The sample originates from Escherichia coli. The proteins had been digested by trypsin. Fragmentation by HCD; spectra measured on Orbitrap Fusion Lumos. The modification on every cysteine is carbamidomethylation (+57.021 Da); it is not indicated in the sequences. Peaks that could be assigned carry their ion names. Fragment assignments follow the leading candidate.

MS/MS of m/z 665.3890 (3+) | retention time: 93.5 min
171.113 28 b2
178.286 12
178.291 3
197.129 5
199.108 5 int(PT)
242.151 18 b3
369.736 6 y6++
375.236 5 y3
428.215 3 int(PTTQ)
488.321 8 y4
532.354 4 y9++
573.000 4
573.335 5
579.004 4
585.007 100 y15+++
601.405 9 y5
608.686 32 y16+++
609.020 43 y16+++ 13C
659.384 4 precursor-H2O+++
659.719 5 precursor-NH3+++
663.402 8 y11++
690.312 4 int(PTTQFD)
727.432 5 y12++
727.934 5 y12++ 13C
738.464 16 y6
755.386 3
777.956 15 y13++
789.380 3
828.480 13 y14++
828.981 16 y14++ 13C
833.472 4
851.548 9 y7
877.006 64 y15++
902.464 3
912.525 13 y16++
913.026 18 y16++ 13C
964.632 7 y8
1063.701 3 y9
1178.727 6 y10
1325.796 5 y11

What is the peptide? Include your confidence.
GLAPTTQFDVLIHILSLR 99%